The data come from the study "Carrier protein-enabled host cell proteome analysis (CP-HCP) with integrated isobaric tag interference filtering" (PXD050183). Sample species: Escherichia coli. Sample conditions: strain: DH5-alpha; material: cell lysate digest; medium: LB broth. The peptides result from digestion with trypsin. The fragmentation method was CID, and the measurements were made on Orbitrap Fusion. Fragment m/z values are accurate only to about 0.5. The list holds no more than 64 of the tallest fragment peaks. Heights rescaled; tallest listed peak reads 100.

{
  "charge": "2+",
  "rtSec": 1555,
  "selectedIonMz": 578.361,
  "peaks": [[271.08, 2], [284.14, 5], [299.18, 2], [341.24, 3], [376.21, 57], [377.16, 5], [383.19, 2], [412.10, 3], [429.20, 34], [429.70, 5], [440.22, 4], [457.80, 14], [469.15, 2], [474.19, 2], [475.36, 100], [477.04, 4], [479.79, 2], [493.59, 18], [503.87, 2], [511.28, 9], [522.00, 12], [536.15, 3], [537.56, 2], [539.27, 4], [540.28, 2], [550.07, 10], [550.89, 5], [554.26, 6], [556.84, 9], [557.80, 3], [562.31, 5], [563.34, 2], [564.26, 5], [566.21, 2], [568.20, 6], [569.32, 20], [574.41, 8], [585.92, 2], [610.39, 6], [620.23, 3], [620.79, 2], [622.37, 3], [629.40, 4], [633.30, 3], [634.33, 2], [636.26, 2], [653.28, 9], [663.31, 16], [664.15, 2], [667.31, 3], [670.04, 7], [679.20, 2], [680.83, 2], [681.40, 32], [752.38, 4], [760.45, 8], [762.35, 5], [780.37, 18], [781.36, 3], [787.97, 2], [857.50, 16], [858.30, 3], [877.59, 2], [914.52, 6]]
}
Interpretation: IGAGPWVVK[+229.1629], almost certain
Modified residues: a TMT 6/10/11-plex tag on K9; Chemical formula: C53[13C]4H91N12[15N]O12; Observed mass: 1154.707 Da; Order taken from the database: none
Assigned peaks: 376.21 y1, 377.16 y1 iso1, 429.20 y5²⁺, 457.80 y6²⁺, 475.36 y2, 493.59 y7²⁺, 522.00 y8²⁺, 554.26 a6, 564.26 b6-H2O, 569.32 prec-H2O²⁺, 574.41 y3, 663.31 b7-H2O, 664.15 b7-H2O iso1, 681.40 b7, 752.38 a8, 760.45 y4, 762.35 b8-H2O, 780.37 b8, 781.36 b8 iso1, 857.50 y5, 858.30 y5 iso1, 914.52 y6